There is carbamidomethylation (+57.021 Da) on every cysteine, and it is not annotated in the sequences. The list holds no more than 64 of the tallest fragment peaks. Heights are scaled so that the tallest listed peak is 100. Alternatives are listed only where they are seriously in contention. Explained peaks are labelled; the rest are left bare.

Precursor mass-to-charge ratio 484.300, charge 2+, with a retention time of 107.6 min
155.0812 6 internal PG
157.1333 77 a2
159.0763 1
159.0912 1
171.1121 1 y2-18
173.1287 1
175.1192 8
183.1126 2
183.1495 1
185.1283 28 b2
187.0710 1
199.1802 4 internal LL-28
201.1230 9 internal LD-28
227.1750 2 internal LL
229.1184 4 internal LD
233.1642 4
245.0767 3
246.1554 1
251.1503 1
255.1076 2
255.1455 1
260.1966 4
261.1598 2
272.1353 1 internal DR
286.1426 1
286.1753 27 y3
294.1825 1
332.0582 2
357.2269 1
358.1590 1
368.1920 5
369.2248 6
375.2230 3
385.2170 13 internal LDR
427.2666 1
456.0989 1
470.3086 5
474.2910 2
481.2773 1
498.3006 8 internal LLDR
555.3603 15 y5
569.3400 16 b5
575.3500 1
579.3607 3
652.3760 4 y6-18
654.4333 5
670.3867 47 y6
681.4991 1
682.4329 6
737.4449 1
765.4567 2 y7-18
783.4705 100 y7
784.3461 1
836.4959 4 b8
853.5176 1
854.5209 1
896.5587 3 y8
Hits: {"ALLDRLPGL": "99%"}
Modifications: none | Formula: C44H78N12O12 | Bonds covered: 7 of 8 | Species: Ruegeria pomeroyi | Precursor neutral mass: 966.585 Da | Order not fixed by the main ion series: P7-G8

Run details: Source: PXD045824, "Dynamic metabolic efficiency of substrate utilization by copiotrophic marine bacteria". The study's record names Alteromonas macleodii and Ruegeria pomeroyi DSS-3. Experimental condition: strain: DSS-3; material: cells; medium: acetate. Cleaved with trypsin. The mass spectrometer was Orbitrap Fusion.